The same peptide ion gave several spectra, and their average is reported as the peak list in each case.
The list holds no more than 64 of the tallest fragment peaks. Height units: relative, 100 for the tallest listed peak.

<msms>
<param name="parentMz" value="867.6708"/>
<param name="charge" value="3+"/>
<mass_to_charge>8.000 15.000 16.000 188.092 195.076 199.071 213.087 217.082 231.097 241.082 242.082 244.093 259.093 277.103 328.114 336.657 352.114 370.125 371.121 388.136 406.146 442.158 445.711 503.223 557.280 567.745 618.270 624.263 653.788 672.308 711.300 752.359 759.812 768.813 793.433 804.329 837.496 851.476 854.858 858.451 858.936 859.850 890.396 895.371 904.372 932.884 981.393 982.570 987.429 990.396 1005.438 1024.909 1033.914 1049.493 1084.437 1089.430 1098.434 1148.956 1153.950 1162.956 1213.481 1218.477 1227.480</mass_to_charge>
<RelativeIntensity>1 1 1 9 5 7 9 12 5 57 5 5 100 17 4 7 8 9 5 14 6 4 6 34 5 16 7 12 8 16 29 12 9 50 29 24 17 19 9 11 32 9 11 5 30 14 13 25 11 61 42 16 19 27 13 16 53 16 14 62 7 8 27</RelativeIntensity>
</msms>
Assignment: ERRDDFAN(+0.98)ETADDAEAGDSEEEE
Estimated probability: 0.99
Modified residues: deamidation on N8 | Calculated monoisotopic mass: 2599.9906 Da | Explained intensity: 68% | Protein: Small ribosomal subunit protein bS6 (rpsF, P02358) | Protein's organism: Escherichia coli | Order taken from the database: E1-D4, F6-A7, E15-A16
Identified fragments: 199.071 (int SE-H2O), 213.087 (int ET-H2O), 217.082 (int SE), 231.097 (int ET), 244.093 (int AGD), 259.093 (y2-H2O), 277.103 (y2), 336.657 (b5++), 388.136 (y3-H2O), 406.146 (y3), 445.711 (b7++), 503.223 (b8++), 557.280 (b4), 567.745 (b9++), 618.270 (b10++), 653.788 (b11++), 672.308 (b5), 711.300 (b12++), 759.812 (b13-H2O++), 768.813 (b13++), 804.329 (b14++), 859.850 (b15-H2O++), 895.371 (b16-H2O++), 904.372 (b16++), 932.884 (b17++), 981.393 (b18-H2O++), 987.429 (b8-H2O), 990.396 (b18++), 1005.438 (b8), 1024.909 (b19-H2O++), 1033.914 (b19++), 1089.430 (b20-H2O++), 1098.434 (b20++), 1153.950 (b21-H2O++), 1162.956 (b21++), 1227.480 (b22++)

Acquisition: Organism(s): Escherichia coli. Precursor fragmentation: HCD.